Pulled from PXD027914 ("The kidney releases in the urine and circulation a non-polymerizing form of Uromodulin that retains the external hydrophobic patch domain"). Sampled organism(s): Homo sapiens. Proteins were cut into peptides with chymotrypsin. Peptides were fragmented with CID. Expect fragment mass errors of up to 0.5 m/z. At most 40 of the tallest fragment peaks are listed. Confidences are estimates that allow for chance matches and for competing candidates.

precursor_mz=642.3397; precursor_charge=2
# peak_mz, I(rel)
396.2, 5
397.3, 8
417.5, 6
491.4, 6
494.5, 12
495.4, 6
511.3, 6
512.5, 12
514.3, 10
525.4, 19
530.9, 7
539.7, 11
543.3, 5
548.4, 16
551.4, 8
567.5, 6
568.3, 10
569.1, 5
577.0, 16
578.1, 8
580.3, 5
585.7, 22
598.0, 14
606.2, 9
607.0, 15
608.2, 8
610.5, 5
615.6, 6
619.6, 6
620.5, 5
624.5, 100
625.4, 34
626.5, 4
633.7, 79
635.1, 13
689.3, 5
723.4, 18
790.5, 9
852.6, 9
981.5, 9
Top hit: IRSHTKEENGL
Assignment confidence: 0.99
Explained intensity: 32% | Bond coverage: 6 of 10 | Protein: Urokinase-type plasminogen activator (PLAU, P00749) | Taxon: Homo sapiens | Precursor neutral mass: 1282.665 Da
Annotated peaks: 689.3 is y6, 790.5 is y7, 494.5 is b4, 723.4 is b6, 852.6 is b7, 981.5 is b8, 548.4 is b9^2+, 543.3 is y5-H2O, 577.0 is b10^2+ or y10-H2O^2+, 633.7 is precursor-H2O^2+